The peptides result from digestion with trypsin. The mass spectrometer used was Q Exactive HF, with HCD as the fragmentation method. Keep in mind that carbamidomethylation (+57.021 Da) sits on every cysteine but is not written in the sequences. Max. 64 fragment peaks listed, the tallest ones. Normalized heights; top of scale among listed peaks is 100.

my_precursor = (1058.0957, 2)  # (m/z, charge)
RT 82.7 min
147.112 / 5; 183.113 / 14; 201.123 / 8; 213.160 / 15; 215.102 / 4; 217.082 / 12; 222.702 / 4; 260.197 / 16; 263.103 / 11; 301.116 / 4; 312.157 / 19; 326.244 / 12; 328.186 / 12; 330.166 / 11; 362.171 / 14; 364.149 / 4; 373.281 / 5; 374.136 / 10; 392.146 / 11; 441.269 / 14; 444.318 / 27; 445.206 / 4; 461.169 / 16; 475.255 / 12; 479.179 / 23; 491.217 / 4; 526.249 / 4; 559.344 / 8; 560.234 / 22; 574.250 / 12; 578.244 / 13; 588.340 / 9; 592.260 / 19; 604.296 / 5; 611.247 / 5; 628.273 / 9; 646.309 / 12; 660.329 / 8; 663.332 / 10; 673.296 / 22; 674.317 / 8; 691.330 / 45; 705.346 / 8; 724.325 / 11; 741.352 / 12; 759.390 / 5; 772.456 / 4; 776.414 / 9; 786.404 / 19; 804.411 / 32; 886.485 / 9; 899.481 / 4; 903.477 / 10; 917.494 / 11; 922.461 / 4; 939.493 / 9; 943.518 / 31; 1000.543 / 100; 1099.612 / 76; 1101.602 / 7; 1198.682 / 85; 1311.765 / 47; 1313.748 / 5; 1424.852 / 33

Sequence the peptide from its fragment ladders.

The precursor appears at m/z 1058.0957 with charge 2+; its neutral mass is 2114.177 Da.

Here is the y series, read from the C-terminus and starting from water plus a proton (19.018):
y1 147.112: +128.094 = K
y2 260.197: +113.085 = L/I
y3 373.281: +113.084 = L/I
y4 444.318: +71.037 = A
y5 559.344: +115.026 = D
y7 772.456: +213.112 = a gap that fits G + R, or N + V (order open)
y9 943.518: +171.062 = a gap that fits G + N (order open)
y10 1000.543: +57.025 = G
y11 1099.612: +99.069 = V
y12 1198.682: +99.070 = V
y13 1311.765: +113.083 = L/I
y14 1424.852: +113.087 = L/I
MH+ minus the last y ion: 690.33 = a stretch that the mass alone does not identify

b ladder as read from the N-terminus, with a proton (1.007) as the base:
b2 201.123: +200.116 = a gap that fits L/I + S, or T + V (order open)
b3 330.166: +129.043 = E
b5 592.260: +262.094 = a gap that fits D + F, or M + M (order open)
b6 691.330: +99.070 = V
b7 804.411: +113.081 = L/I
b8 917.494: +113.083 = L/I

These singly charged ions give only part of the sequence: <200.116>E<262.094>VLLVVG<171.062><213.112>DALLK. I and L are not distinguished.

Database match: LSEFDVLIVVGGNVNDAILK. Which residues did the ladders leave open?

200.116 Da is LS, whose residues add up to 200.116.
262.094 Da is FD, whose residues add up to 262.095.
171.062 Da is GN, whose residues add up to 171.064.
213.112 Da is VN, whose residues add up to 213.111.
Calculated mass 2114.162 Da; observed 2114.177 Da.

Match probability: 99%
Labelled peaks: {"147.11": "y_1", "260.20": "y_2", "373.28": "y_3", "444.32": "y_4", "559.34": "y_5", "772.46": "y_7", "943.52": "y_9", "1000.54": "y_10", "1099.61": "y_11", "1198.68": "y_12", "1311.77": "y_13", "1424.85": "y_14", "201.12": "b_2", "330.17": "b_3", "592.26": "b_5", "691.33": "b_6", "804.41": "b_7", "917.49": "b_8", "183.11": "b_2-H2O", "312.16": "b_3-H2O", "574.25": "b_5-H2O", "786.40": "b_7-H2O", "899.48": "b_8-H2O", "663.33": "a_6", "776.41": "a_7", "213.16": "int VL", "215.10": "int DV", "217.08": "int SE", "263.10": "int FD", "301.12": "int NDA", "326.24": "int VLI", "328.19": "int DVL", "362.17": "int FDV", "364.15": "int SEF", "374.14": "int EFD-H2O", "392.15": "int EFD", "441.27": "int DVLI", "475.26": "int FDVL", "479.18": "int SEFD"}